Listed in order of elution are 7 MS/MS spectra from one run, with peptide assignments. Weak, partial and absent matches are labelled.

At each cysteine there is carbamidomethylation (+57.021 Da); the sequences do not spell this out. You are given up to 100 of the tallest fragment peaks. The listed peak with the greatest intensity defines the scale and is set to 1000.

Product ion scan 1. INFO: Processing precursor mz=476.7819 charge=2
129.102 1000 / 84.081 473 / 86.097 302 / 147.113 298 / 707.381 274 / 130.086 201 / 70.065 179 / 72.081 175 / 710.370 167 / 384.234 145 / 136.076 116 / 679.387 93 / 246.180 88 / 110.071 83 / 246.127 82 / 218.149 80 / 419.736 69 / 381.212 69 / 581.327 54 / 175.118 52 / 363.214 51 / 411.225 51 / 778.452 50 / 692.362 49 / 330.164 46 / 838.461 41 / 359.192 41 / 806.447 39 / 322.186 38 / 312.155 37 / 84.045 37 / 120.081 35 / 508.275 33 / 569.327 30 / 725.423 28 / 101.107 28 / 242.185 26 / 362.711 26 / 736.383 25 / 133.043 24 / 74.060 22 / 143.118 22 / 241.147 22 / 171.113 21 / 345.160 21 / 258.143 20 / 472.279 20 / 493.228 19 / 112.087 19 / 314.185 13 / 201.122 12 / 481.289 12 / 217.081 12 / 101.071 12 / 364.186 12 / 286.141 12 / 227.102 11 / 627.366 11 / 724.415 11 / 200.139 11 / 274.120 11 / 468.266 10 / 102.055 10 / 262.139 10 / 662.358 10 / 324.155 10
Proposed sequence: LKESLYAK via the M+1 peak
ID confidence: 0.85
Lower-ranked matches: something unlisted (prob. 0.15)
Annotation: 84.045 imm(E-H2O) | 84.081 imm(K-NH3) | 86.097 imm(L/I) | 101.107 imm(K) | 102.055 imm(E) | 129.102 y(1)-H2O | 130.086 y(1)-NH3 | 136.076 imm(Y) | 147.113 y(1) | 200.139 y(2)-H2O | 201.122 y(2)-NH3 | 218.149 y(2) | 242.185 b(2) | 312.155 internal ESL-H2O | 330.164 internal ESL | 359.192 b(6)-NH3^2 | 364.186 y(3)-NH3 | 381.212 y(3) | 411.225 y(7)-NH3^2 | 419.736 y(7)^2 | 493.228 internal ESLY | 581.327 y(5) | 692.362 y(6)-H2O | 710.370 y(6) | 838.461 y(7)
Likely co-fragmented peptide: RLNPPEVK/2 at m/z 476.78, with 246.180 y(2) | 384.234 b(3) | 472.279 y(4) | 481.289 b(4) | 569.327 y(5) | 707.381 b(6) | 806.447 b(7)

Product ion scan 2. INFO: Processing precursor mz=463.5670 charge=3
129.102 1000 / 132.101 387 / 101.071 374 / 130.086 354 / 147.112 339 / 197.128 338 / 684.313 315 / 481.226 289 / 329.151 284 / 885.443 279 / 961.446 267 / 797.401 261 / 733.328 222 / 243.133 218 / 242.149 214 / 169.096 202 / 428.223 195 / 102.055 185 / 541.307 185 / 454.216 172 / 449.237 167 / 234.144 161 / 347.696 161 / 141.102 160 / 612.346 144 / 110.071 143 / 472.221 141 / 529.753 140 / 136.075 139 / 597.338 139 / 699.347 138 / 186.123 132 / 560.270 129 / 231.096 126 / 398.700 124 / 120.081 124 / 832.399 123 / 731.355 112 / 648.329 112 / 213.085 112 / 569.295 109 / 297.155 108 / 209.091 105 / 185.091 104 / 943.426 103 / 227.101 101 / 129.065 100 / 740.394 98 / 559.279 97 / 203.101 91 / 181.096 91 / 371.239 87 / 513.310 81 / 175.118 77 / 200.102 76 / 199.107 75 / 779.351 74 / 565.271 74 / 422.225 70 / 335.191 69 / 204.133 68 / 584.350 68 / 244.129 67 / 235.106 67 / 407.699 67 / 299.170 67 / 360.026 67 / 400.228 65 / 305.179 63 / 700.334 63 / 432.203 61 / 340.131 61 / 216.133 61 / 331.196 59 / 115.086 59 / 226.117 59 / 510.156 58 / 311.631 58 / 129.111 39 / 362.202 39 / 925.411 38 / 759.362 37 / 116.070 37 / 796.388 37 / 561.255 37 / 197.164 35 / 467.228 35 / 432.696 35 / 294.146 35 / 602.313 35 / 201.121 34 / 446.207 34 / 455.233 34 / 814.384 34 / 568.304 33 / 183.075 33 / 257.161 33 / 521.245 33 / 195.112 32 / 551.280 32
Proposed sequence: KDKTEETEPAQI
ID confidence: 0.99
Lower-ranked matches: none
Annotation: 101.071 imm(Q) | 102.055 imm(E) | 132.101 y(1) | 216.133 a(2) | 226.117 b(2)-H2O | 227.101 b(2)-NH3 | 242.149 y(2)-H2O | 243.133 y(2)-NH3 | 244.129 b(2) | 331.196 y(3) | 407.699 b(7)-H2O^2 | 472.221 b(8)-H2O^2 | 481.226 b(8)^2 | 521.245 b(9)-NH3^2 | 529.753 b(9)^2 | 565.271 b(10)^2 | 602.313 b(5) | 731.355 b(6) | 832.399 b(7) | 943.426 b(8)-H2O | 961.446 b(8)
Likely co-fragmented peptide: GRDVIAQAQSGTGK/3 at m/z 463.25, with 147.112 y(1) | 204.133 y(2) | 305.179 y(3) | 362.202 y(4) | 428.223 b(4) | 449.237 y(5) | 541.307 b(5) | 612.346 b(6) | 648.329 y(7)

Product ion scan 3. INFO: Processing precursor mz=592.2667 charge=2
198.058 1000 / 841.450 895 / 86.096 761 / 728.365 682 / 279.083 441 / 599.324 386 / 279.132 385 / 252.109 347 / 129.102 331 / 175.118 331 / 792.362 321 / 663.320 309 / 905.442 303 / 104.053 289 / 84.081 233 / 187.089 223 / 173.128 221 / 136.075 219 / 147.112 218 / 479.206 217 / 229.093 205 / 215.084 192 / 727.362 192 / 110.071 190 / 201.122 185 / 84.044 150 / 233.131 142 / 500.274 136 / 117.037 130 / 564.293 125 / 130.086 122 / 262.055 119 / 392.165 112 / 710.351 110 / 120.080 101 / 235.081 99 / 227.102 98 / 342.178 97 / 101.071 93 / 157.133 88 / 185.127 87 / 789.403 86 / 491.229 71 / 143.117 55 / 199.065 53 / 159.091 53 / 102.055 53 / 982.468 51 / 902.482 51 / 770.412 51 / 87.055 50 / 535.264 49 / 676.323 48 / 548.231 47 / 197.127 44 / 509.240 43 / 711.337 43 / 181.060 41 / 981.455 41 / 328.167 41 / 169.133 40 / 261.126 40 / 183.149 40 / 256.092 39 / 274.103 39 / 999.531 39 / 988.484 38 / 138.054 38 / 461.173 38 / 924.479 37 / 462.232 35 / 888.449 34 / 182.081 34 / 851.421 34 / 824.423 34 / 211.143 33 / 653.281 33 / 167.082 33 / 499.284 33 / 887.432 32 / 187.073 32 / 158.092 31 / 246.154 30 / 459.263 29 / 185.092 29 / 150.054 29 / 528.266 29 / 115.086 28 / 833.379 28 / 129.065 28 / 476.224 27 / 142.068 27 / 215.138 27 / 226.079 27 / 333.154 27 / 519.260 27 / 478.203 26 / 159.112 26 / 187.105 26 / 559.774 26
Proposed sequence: MM[Oxidation]IEGM[Oxidation]NVAR
ID confidence: 0.75
Lower-ranked matches: M[Oxidation]MIEGM[Oxidation]NVAR (prob. 0.25)
Annotation for the first candidate: 84.044 imm(E-H2O) | 86.096 imm(L/I) | 87.055 imm(N) | 102.055 imm(E) | 104.053 imm(M) | 158.092 y(1)-NH3 | 175.118 y(1) | 215.084 b(2)-CH4SO | 246.154 y(2) | 279.083 b(2) | 328.167 b(3)-CH4SO | 392.165 b(3) | 459.263 y(4) | 599.324 y(6)-CH4SO | 663.320 y(6) | 728.365 y(7)-CH4SO | 792.362 y(7) | 841.450 y(8)-CH4SO | 887.432 y(8)-H2O | 905.442 y(8) | 988.484 y(9)-CH4SO

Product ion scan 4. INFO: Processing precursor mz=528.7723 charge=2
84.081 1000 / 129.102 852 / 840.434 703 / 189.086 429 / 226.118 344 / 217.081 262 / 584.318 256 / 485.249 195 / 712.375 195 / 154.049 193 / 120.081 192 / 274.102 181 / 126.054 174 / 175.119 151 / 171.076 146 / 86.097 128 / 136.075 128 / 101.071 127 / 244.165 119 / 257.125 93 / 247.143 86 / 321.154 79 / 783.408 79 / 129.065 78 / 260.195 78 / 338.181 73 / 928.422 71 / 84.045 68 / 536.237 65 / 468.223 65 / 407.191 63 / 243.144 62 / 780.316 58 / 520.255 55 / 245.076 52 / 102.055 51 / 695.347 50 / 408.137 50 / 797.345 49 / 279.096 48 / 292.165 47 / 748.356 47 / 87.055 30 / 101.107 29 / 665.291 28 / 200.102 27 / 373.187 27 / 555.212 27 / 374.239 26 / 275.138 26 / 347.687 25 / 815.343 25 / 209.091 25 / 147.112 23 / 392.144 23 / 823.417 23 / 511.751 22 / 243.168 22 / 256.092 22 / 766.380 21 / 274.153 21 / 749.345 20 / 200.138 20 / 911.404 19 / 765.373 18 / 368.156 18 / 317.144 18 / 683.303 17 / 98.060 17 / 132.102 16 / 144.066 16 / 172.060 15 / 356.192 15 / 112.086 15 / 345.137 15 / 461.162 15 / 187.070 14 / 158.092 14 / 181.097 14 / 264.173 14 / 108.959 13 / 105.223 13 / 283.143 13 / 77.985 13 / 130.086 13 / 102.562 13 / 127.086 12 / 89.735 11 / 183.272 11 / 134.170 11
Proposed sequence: KYDEFNKL
ID confidence: 0.90
Lower-ranked matches: none
Annotation: 84.045 imm(E-H2O) | 84.081 imm(K-NH3) | 86.097 imm(L/I) | 87.055 imm(N) | 101.107 a(1) | 102.055 imm(E) | 120.081 imm(F) | 132.102 y(1) | 136.075 imm(Y) | 243.168 y(2)-NH3 | 260.195 y(2) | 264.173 a(2) | 274.153 b(2)-H2O | 275.138 b(2)-NH3 | 292.165 b(2) | 374.239 y(3) | 407.191 b(3) | 520.255 parent-NH3^2 | 536.237 b(4) | 665.291 b(5)-H2O | 683.303 b(5) | 748.356 y(6)-NH3 | 765.373 y(6) | 780.316 b(6)-NH3 | 797.345 b(6) | 911.404 y(7)-NH3
Likely co-fragmented peptide: SEGAQVFYR/2 at m/z 528.76, with 175.119 y(1) | 217.081 b(2) | 274.102 b(3) | 338.181 y(2) | 485.249 y(3) | 584.318 y(4) | 712.375 y(5) | 783.408 y(6) | 840.434 y(7)

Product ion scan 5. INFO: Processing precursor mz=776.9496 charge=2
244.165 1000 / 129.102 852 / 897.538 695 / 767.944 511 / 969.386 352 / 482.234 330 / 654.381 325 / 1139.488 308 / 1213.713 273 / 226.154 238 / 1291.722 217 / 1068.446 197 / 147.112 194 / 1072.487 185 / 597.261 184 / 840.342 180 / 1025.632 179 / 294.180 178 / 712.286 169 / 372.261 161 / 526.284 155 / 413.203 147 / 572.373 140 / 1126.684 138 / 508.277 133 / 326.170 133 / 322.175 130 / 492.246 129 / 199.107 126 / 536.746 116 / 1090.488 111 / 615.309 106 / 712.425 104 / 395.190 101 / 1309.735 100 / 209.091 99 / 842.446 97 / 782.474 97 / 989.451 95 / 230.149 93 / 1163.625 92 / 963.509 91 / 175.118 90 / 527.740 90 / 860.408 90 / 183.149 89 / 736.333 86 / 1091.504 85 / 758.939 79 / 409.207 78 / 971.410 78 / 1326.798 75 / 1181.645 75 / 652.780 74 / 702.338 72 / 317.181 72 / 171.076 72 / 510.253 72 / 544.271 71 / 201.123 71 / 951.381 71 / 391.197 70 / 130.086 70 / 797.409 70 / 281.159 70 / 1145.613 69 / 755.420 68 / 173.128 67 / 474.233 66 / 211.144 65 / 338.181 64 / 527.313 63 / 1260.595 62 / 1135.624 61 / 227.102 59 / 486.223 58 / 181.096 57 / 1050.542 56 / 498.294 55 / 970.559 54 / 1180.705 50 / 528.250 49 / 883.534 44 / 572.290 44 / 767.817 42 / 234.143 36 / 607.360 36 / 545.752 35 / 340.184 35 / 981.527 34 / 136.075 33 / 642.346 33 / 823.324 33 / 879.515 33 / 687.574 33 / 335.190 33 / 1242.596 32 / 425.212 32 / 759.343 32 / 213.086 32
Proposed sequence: EPISTKPLDSIKPK
ID confidence: 0.99
Lower-ranked matches: none
Annotation: 129.102 y(1)-H2O | 130.086 y(1)-NH3 | 147.112 y(1) | 199.107 a(2) | 209.091 b(2)-H2O | 226.154 y(2)-H2O | 227.102 b(2) | 244.165 y(2) | 317.181 internal STK | 322.175 b(3)-H2O | 326.170 internal PLD | 340.184 b(3) | 372.261 y(3) | 409.207 b(4)-H2O | 413.203 internal PLDS | 510.253 b(5)-H2O | 526.284 internal PLDSI | 572.373 y(5) | 607.360 y(11)^2 | 654.381 internal PLDSIK | 712.425 y(13)^2 | 767.944 parent-H2O^2 | 782.474 y(7)-H2O | 897.538 y(8) | 963.509 b(9)-H2O | 981.527 b(9) | 1025.632 y(9) | 1050.542 b(10)-H2O | 1126.684 y(10) | 1163.625 b(11)-H2O | 1181.645 b(11) | 1213.713 y(11) | 1291.722 b(12)-H2O | 1309.735 b(12) | 1326.798 y(12)

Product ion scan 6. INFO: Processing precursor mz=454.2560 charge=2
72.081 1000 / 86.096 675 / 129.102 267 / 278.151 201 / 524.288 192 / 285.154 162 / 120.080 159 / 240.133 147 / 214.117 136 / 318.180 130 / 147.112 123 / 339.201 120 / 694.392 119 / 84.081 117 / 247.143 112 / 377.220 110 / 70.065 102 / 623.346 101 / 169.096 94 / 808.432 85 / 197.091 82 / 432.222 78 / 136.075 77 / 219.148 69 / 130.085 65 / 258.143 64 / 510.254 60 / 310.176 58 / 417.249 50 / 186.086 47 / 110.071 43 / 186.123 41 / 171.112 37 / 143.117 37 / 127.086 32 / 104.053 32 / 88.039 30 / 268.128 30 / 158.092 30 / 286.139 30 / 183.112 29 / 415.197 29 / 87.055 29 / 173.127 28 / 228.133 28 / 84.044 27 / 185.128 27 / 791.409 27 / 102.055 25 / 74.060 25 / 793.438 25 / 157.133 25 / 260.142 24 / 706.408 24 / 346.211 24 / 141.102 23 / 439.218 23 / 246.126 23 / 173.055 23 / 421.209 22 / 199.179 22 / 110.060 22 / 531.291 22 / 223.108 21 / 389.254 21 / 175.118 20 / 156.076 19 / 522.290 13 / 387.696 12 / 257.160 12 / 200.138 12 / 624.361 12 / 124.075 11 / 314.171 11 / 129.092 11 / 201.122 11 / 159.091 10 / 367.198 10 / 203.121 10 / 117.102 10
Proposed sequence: VNAVFVMK
ID confidence: 0.99
Lower-ranked matches: none
Annotation: 72.081 imm(V) | 84.081 imm(K-NH3) | 87.055 imm(N) | 104.053 imm(M) | 120.080 imm(F) | 129.102 y(1)-H2O | 130.085 y(1)-NH3 | 143.117 internal AV-CO | 147.112 y(1) | 158.092 internal NA-CO | 171.112 internal AV | 186.086 internal NA | 186.123 a(2) | 197.091 b(2)-NH3 | 214.117 b(2) | 219.148 internal VF-CO | 247.143 internal VF | 257.160 a(3) | 260.142 y(2)-H2O | 268.128 b(3)-NH3 | 278.151 y(2) | 285.154 b(3) | 318.180 internal AVF | 346.211 internal VFV | 367.198 b(4)-NH3 | 377.220 y(3) | 417.249 internal AVFV | 432.222 internal NAVF | 524.288 y(4) | 531.291 b(5) | 694.392 y(6) | 791.409 y(7)-NH3 | 808.432 y(7)

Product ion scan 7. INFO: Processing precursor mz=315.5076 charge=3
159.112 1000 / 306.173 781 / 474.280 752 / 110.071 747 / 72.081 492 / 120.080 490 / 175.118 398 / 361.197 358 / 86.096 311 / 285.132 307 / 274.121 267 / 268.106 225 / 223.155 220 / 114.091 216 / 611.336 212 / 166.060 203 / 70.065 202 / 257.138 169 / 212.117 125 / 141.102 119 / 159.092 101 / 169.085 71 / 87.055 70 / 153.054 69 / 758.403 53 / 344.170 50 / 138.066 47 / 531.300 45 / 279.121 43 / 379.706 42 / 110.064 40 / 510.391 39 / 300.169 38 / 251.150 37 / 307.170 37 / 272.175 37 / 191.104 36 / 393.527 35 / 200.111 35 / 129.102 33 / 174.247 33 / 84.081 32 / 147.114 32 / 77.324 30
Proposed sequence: SVFHIWR
ID confidence: 0.99
Lower-ranked matches: none
Annotation: 72.081 imm(V) | 86.096 imm(L/I) | 110.071 imm(H) | 120.080 imm(F) | 159.092 imm(W) | 159.112 a(2) | 175.118 y(1) | 223.155 internal HI-CO | 251.150 internal HI | 257.138 internal FH-CO | 272.175 internal IW-CO | 285.132 internal FH | 300.169 internal IW | 306.173 y(4)^2 | 344.170 y(2)-NH3 | 361.197 y(2) | 379.706 y(5)^2 | 474.280 y(3) | 611.336 y(4) | 758.403 y(5)

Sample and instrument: The sample originates from Mytilus edulis. Recorded for this sample: material: digestive gland mitochondria; extract: phosphoprotein enrichment; treatment: normoxic control. The digestion used trypsin. The spectra were recorded on Q Exactive.